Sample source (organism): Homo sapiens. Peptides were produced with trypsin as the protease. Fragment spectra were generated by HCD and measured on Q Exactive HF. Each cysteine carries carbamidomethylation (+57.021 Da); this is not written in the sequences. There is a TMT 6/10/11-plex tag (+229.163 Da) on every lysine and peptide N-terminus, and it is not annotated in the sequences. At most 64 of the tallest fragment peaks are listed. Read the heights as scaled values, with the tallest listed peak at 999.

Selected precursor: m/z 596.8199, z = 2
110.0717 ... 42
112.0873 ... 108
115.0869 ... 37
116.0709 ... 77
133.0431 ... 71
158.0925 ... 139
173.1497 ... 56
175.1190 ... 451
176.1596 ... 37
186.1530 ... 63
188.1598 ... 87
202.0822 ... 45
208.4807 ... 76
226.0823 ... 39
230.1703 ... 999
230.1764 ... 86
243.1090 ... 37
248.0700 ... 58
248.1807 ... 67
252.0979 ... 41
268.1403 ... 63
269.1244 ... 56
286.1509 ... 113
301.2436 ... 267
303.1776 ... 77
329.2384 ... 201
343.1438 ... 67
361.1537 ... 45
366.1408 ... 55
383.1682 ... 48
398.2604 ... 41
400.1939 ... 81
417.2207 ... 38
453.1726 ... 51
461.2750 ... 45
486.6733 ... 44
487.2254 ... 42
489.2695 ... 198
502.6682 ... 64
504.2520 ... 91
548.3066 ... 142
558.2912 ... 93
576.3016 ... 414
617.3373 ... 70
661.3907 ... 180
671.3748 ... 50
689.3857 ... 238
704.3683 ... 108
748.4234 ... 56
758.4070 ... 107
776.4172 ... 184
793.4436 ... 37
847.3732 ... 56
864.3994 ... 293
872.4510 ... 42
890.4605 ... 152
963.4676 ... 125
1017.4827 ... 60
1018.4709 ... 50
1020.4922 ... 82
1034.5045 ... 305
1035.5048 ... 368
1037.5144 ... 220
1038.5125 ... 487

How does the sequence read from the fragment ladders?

For precursor m/z 596.8199 and charge 2+: neutral mass 1191.625 Da.

y series, C-terminal end first, starting from the mass of water plus a proton (19.018):
y1 175.1190: +156.1012 = R
y2 303.1776: +128.0586 = Q
y3 417.2207: +114.0431 = N
y4 504.2520: +87.0313 = S
y5 617.3373: +113.0853 = L/I
y6 704.3683: +87.0310 = S
y7 864.3994: +160.0311 = C(+57.02)
What remains between the final y ion and the whole peptide (MH+)? 328.23 = V with the terminal +229.16

b series, read from the N-terminus, starting from a proton (1.007):
b1 329.2384: +328.2311 = V with the terminal +229.16
b2 489.2695: +160.0311 = C(+57.02)
b3 576.3016: +87.0321 = S
b4 689.3857: +113.0841 = L/I
b5 776.4172: +87.0315 = S
b6 890.4605: +114.0433 = N
Remainder from the last b ion to MH+ minus water: 284.16 = maybe Q + R; order not shown

The peptide VCSLSNQR is the match, with a theoretical mass of 1191.623 Da. Caveat: nothing in these steps tells L from I.

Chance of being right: 0.99
Fragment annotation: 112.0873 R-NH3 immonium, 133.0431 C(cam) immonium, 158.0925 y1-NH3, 175.1190 y1, 202.0822 internal SN, 230.1703 tag ion, 243.1090 internal NQ, 248.0700 internal CS, 286.1509 y2-NH3, 301.2436 a1, 303.1776 y2, 329.2384 b1, 343.1438 internal CSL-H2O, 361.1537 internal CSL, 400.1939 y3-NH3, 417.2207 y3, 461.2750 a2, 487.2254 y4-NH3, 489.2695 b2, 504.2520 y4, 548.3066 a3, 558.2912 b3-H2O, 576.3016 b3, 617.3373 y5, 661.3907 a4, 671.3748 b4-H2O, 689.3857 b4, 704.3683 y6, 748.4234 a5, 758.4070 b5-H2O, 776.4172 b5, 847.3732 y7-NH3, 864.3994 y7, 872.4510 b6-H2O, 890.4605 b6